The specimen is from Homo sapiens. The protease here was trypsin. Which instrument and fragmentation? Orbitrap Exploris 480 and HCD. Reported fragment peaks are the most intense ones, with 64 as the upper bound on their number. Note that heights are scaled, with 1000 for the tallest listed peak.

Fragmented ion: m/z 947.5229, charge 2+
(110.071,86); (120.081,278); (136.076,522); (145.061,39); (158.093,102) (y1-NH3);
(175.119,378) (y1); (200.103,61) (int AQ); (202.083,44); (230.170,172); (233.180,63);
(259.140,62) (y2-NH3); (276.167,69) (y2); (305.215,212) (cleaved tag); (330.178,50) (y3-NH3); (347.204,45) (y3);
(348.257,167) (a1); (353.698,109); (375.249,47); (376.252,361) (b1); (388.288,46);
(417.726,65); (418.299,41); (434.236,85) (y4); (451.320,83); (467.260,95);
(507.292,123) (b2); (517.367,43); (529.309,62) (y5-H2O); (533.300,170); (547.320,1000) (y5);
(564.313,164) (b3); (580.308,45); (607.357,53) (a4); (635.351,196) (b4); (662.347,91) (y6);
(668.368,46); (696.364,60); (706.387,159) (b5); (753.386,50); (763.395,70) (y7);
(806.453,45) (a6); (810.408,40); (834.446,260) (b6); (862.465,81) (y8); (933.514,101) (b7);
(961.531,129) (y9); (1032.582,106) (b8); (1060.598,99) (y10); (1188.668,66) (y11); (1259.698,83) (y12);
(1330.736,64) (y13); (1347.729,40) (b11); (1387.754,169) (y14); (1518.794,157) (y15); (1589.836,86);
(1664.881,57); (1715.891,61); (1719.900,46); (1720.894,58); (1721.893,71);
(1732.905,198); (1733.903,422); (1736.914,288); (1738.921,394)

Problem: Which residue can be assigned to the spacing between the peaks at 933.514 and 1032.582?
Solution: The step is 99.068; valine (V) has residue mass 99.068 and matches it.

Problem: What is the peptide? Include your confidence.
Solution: (+304.21)-AMGAAQVVVTDLSATR
Confidence: 0.99
Close rivals: none

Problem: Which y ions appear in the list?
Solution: y1, y2, y3, y4, y5, y6, y7, y8, y9, y10, y11, y12, y13, y14 and y15.

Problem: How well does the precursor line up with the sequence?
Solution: The theoretical value, m/z 947.5230, yields a relative error of -0.1 ppm.

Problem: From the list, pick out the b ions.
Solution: b1, b2, b3, b4, b5, b6, b7, b8 and b11.